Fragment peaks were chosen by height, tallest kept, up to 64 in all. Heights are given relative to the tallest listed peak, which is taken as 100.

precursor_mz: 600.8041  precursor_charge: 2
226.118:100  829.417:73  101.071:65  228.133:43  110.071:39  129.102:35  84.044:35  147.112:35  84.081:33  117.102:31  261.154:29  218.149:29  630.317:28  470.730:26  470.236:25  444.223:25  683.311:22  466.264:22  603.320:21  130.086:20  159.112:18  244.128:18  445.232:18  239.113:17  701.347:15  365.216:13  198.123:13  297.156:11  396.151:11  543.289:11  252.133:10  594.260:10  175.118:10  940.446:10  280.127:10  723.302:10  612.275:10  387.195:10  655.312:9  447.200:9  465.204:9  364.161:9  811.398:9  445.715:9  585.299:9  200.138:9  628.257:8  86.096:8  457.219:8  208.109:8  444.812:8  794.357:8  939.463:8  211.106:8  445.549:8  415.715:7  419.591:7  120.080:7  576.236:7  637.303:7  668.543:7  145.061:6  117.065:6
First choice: GSVQPEHTFAK
Reliability: 99%
Elemental formula: C53H81N15O17
Mass error: +0.1 ppm
Bonds covered: 8 of 10
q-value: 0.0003
Neutral mass: 1199.594 Da
Annotated peaks:
226.118:100(b3-18)  829.417:73(y7)  101.071:65(Imm-Q)  228.133:43(internal VQ)  110.071:39(Imm-H)  129.102:35(y1-18)  84.044:35(Imm-E-18)  147.112:35(y1)  84.081:33(Imm-K-17)  117.102:31(?)  261.154:29(?)  218.149:29(y2)  630.317:28(?)  470.730:26(y8-17^2)  470.236:25(y8-18^2)  444.223:25(?)  683.311:22(internal PEHTFA)  466.264:22(y4)  603.320:21(y5)  130.086:20(y1-17)  159.112:18(?)  244.128:18(b3)  445.232:18(?)  239.113:17(internal HT)  701.347:15(?)  365.216:13(y3)  198.123:13(?)  297.156:11(?)  396.151:11(?)  543.289:11(?)  252.133:10(?)  594.260:10(?)  175.118:10(?)  940.446:10(y8-17)  280.127:10(?)  723.302:10(?)  612.275:10(internal PEHTF)  387.195:10(?)  655.312:9(?)  447.200:9(?)  465.204:9(internal PEHT)  364.161:9(internal PEH)  811.398:9(y7-18)  445.715:9(?)  585.299:9(?)  200.138:9(y2-18)  628.257:8(?)  86.096:8(?)  457.219:8(internal HTFA)  208.109:8(?)  444.812:8(?)  794.357:8(?)  939.463:8(y8-18)  211.106:8(?)  445.549:8(?)  415.715:7(?)  419.591:7(?)  120.080:7(Imm-F)  576.236:7(?)  637.303:7(?)  668.543:7(?)  145.061:6(b2)  117.065:6(a2)

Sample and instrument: Proteins were subjected to digestion with trypsin. MS instrument: Q Exactive | fragmentation: HCD.